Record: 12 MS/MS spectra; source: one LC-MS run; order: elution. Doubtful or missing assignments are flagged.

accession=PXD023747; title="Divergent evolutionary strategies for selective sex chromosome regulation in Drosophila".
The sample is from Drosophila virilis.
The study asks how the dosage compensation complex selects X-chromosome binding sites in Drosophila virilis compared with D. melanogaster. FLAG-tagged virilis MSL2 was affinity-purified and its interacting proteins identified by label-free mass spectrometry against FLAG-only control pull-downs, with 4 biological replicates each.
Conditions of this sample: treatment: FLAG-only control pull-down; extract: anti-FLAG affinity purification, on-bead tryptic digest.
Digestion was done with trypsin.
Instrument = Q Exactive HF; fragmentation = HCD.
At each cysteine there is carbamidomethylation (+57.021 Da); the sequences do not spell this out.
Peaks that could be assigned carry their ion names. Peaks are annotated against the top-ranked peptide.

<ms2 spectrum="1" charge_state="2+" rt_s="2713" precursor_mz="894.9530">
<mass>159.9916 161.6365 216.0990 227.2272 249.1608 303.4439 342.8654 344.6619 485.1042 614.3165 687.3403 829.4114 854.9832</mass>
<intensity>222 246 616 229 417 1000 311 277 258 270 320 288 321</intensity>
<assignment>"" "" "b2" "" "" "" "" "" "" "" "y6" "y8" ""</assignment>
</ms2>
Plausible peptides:
  TNITDQSAKAAAETNPR via the M+1 peak - 60%
Neutral mass: 1787.891 Da (M+1 peak)

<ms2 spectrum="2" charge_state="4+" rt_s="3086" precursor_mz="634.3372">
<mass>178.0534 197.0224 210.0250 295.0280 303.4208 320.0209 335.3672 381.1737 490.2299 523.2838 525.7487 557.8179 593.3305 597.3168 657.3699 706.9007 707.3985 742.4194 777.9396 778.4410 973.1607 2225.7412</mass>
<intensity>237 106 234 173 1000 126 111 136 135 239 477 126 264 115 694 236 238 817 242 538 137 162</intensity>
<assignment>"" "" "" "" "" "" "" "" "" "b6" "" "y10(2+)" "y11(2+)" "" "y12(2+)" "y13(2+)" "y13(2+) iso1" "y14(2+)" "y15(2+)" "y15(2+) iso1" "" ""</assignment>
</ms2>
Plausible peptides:
  PPASAVNNNNAAVQAAAAERAEKLR via the M+1 peak - 90%
PTMs: none
Explained intensity: 52%
Bond coverage: 7 of 24
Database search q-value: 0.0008
Neutral mass: 2533.320 Da (M+1 peak)

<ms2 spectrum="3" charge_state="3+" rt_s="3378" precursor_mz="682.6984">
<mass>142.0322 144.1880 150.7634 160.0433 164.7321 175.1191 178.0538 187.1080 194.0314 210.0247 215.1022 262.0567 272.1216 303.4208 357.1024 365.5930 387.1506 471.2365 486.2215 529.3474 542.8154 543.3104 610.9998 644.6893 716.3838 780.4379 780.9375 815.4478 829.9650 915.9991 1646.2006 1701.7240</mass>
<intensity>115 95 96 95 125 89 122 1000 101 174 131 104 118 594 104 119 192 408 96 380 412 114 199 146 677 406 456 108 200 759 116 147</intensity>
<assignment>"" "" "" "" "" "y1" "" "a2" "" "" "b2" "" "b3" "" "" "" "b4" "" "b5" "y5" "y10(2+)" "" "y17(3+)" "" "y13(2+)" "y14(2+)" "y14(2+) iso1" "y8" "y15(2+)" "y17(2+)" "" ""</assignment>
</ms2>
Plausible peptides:
  DVGDVKFAEIRGNDVGVVR via the M+1 peak - 99%
PTMs: none
Explained intensity: 65%
Bond coverage: 9 of 18
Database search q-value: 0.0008
Neutral mass: 2045.073 Da (M+1 peak)

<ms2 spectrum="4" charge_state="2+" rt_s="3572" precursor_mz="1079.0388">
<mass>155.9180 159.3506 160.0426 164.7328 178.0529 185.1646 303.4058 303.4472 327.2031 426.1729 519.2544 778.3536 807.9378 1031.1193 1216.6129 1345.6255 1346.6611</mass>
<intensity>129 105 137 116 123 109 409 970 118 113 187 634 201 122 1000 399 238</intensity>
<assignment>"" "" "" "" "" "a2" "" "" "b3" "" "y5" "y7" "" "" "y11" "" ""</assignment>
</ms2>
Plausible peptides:
  VLNANADIEPELVCVNSNGK via the M+1 peak - 90%
PTMs: only the fixed ones
Explained intensity: 40%
Bond coverage: 4 of 19
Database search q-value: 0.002
Neutral mass: 2156.063 Da (M+1 peak)

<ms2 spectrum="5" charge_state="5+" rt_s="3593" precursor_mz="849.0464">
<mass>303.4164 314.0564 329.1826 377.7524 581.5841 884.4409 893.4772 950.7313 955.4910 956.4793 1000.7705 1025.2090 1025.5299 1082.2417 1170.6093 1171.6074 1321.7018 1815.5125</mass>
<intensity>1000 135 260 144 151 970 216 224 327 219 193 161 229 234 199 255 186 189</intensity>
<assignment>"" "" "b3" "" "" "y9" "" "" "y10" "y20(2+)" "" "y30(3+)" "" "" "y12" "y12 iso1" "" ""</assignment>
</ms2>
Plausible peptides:
  LQSIYNNYGLPLRPGYHVELQTGPSATVSKAPGSQSPSPK via the M+2 peak - 55%
Neutral mass: 4240.196 Da (M+2 peak)

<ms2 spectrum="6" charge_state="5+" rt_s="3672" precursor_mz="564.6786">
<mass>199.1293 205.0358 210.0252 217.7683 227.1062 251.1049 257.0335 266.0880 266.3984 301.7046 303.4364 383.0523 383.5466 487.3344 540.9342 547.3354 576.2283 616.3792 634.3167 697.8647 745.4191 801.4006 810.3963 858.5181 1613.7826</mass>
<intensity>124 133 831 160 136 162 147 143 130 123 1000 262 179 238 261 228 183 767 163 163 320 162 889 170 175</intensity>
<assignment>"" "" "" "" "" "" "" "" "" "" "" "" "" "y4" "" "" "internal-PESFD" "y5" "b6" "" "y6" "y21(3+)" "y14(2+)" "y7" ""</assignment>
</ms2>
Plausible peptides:
  ATDKFAADYSKPESFDADLEEALKR via the M+2 peak - 90%
PTMs: none
Explained intensity: 40%
Bond coverage: 7 of 24
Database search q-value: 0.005
Neutral mass: 2818.357 Da (M+2 peak)

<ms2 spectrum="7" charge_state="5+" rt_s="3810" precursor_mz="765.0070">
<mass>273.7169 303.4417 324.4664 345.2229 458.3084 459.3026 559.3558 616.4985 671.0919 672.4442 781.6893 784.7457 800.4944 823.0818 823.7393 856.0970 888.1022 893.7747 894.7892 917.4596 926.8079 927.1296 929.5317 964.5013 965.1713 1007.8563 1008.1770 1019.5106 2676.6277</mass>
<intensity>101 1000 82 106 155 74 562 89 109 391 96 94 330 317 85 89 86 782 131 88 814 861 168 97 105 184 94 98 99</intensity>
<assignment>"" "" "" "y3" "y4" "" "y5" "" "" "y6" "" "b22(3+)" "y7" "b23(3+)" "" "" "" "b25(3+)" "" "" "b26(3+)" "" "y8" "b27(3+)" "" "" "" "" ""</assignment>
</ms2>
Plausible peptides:
  WLRPSGGASGEKSATRKPDQLEDPDVLEQLTLLGR via the M+1 peak - 90%
PTMs: none
Explained intensity: 52%
Bond coverage: 10 of 34
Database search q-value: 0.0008
Neutral mass: 3819.999 Da (M+1 peak)

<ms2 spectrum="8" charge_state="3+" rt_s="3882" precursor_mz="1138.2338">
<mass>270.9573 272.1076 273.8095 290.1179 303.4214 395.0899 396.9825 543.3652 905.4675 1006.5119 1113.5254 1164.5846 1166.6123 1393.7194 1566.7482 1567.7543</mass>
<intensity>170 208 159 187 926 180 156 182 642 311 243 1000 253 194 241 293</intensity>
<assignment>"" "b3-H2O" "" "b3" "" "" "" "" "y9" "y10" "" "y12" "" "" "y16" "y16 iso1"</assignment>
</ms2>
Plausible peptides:
  MSALQIDKPLAITDGSMASSDLGTTGTESGSLVR via the M+3 peak - 55%
Neutral mass: 3411.680 Da (M+3 peak)

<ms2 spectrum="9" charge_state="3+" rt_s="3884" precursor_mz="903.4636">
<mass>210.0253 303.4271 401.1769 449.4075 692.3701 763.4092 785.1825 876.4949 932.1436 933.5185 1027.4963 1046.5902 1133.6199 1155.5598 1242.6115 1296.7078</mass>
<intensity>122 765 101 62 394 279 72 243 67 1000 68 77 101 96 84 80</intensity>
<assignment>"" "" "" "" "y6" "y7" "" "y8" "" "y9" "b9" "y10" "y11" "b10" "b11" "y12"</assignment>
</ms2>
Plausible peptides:
  FADAPQHFIQSPAYSIGIAPVASYR via the M+2 peak - 90%
PTMs: none
Explained intensity: 67%
Bond coverage: 10 of 24
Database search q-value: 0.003
Neutral mass: 2707.369 Da (M+2 peak)

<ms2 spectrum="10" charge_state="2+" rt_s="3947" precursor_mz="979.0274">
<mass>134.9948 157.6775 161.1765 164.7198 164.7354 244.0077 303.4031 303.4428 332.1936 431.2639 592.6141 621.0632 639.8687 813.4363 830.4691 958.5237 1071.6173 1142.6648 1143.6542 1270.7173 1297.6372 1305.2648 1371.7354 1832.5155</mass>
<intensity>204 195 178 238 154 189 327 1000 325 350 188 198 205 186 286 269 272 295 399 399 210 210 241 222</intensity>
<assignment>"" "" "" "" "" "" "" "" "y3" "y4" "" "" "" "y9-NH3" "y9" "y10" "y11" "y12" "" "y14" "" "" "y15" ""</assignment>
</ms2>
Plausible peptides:
  GLGLDETGAAIQSAAGLVGQK via the M+1 peak - 90%
PTMs: none
Explained intensity: 39%
Bond coverage: 8 of 20
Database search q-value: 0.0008
Neutral mass: 1956.040 Da (M+1 peak)

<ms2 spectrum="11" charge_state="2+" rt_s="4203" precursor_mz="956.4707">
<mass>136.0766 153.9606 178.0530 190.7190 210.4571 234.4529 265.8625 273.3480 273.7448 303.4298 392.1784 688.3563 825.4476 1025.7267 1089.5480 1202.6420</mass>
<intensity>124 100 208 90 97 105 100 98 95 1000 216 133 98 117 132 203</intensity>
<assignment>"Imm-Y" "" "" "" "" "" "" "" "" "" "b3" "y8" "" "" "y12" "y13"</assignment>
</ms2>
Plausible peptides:
  DLYMWLSNTVGATGPSAK via the M+1 peak - 60%
Neutral mass: 1910.927 Da (M+1 peak)

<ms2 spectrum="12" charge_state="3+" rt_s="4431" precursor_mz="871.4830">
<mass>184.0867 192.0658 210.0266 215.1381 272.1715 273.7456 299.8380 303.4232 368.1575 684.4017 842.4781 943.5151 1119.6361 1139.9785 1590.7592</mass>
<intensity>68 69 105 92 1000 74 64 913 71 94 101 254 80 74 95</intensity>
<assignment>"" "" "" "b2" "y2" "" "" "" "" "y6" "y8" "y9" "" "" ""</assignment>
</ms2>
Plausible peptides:
  TIASVLQSQIIANDTLTSAALLDPR via the M+1 peak - 60%
Neutral mass: 2611.427 Da (M+1 peak)